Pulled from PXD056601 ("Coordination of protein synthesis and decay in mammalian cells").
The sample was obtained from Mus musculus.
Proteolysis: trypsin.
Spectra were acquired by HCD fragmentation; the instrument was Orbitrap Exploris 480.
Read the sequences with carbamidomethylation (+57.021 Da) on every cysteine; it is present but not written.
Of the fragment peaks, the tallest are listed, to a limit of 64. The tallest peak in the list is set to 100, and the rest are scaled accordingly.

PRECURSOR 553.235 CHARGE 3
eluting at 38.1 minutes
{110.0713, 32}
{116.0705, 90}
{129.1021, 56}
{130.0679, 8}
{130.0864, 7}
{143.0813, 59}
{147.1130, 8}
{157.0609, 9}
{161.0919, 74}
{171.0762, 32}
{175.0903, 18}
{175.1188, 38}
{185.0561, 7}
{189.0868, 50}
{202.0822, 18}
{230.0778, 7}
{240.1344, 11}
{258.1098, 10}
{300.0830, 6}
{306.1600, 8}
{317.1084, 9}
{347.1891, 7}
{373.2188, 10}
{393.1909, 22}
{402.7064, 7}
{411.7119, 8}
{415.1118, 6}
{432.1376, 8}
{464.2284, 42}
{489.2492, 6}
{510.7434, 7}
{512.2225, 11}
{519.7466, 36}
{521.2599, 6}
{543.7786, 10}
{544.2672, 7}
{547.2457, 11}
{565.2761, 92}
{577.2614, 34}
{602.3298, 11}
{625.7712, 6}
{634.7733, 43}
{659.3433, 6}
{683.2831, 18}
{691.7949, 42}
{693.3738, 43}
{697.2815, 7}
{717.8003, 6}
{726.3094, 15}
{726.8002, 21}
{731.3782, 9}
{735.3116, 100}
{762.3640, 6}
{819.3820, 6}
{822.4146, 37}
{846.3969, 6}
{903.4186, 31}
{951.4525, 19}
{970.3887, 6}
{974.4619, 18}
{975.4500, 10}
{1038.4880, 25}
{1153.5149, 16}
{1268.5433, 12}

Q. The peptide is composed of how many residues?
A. The peptide is 15 residues long.

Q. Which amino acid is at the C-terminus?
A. Arginine, R.

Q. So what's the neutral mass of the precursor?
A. M = (m/z − 1.00728) × 3 = 1656.683 Da.

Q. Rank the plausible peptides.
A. STSNDDSEEKTASMR 99%

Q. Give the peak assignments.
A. {"161.0919": "a2", "171.0762": "b2-18", "175.1188": "y1", "189.0868": "b2", "202.0822": "internal SN", "230.0778": "internal ND", "258.1098": "b3-18", "306.1600": "y2", "317.1084": "internal SND", "347.1891": "y6^2", "393.1909": "y3", "402.7064": "y7-18^2", "411.7119": "y7^2", "432.1376": "internal SNDD", "464.2284": "y4", "510.7434": "y9-18^2", "519.7466": "y9^2", "565.2761": "y5", "577.2614": "y10^2", "625.7712": "y11-18^2", "634.7733": "y11^2", "683.2831": "y12-17^2", "691.7949": "y12^2", "693.3738": "y6", "726.3094": "y13-18^2", "726.8002": "y13-17^2", "735.3116": "y13^2", "822.4146": "y7", "951.4525": "y8", "1038.4880": "y9", "1153.5149": "y10", "1268.5433": "y11"}